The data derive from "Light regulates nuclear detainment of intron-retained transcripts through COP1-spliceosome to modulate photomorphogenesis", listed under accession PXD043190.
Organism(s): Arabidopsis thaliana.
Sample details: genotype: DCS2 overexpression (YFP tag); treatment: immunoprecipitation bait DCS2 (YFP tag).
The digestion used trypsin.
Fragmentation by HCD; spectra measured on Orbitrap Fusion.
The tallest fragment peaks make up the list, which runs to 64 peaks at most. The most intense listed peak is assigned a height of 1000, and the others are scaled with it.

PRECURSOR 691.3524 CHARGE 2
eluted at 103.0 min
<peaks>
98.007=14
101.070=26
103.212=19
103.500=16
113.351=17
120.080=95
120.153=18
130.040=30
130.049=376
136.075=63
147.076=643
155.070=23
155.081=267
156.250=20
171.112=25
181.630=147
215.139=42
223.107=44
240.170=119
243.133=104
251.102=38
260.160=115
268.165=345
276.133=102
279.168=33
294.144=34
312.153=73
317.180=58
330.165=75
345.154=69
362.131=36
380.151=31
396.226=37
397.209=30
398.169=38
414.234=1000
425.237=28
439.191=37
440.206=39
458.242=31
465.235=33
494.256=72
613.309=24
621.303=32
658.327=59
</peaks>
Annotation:
ion	m/z
y1	147.08
y2	260.16
y3	317.18
y4	414.23
b2	243.13
b3	330.17
y1-NH3	130.05
y4-H2O	396.23
y4-NH3	397.21
b3-H2O	312.15
a2	215.14
internal PG	155.08
internal GI	171.11
internal SY-CO	223.11
internal SY	251.10
internal IPG	268.17
internal FQ	276.13
internal SYF	398.17
Imm-Q	101.07
Imm-F	120.08
Imm-Y	136.08
Ranking:
1. LESYFQSIPGIQ [99%]
PTMs: none
Chemical formula: C64H96N14O20
Calculated mass: 1380.6925 Da
Precursor mass error: -1.7 ppm
Bonds covered: 6 of 11
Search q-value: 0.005
Peptide ends: one end was not made by the enzyme